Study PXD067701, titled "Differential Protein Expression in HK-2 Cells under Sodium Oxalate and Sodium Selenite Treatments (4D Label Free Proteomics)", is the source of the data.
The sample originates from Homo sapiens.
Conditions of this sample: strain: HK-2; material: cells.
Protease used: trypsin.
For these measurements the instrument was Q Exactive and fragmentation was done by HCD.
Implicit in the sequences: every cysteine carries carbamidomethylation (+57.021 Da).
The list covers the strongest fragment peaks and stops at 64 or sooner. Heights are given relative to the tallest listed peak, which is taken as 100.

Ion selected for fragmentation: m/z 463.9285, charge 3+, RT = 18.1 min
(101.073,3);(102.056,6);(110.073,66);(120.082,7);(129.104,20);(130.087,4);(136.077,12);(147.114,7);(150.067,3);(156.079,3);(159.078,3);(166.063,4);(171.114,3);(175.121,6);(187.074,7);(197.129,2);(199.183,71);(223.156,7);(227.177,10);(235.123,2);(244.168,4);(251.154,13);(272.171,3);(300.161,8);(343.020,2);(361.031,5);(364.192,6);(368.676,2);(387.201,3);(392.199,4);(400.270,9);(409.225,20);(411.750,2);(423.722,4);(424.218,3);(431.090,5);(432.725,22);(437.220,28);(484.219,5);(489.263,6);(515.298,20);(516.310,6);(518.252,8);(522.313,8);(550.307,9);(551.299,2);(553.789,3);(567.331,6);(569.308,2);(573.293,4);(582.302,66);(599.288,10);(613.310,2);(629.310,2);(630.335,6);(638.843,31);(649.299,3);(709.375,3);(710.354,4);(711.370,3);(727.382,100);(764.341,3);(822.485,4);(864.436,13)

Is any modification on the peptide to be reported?
None to report.

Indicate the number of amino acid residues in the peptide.
12 residues long.

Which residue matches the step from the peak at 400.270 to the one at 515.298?
A difference of 115.028 is observed; it matches aspartate (D), residue mass 115.027.

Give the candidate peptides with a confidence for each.
IIGELHPDDRPK
Conf.: very strong

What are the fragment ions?
ion	m/z
immonium E	102.056
immonium H	110.073
y1-H2O	129.104
y1-NH3	130.087
y1	147.114
int(GE-CO)	159.078
int(IG)	171.114
int(GE)	187.074
a2	199.183
int(LH-CO)	223.156
b2	227.177
int(HP)	235.123
y2	244.168
int(LH)	251.154
int(IGE)	300.161
y6++	364.192
y3	400.270
y7-H2O++	423.722
y7++	432.725
int(GELH)	437.220
int(PDDR)	484.219
y8++	489.263
y4	515.298
y9++	553.789
y10-H2O++	573.293
y10++	582.302
y11-NH3++	630.335
y11++	638.843
y6-H2O	709.375
y6-NH3	710.354
y6	727.382
y7	864.436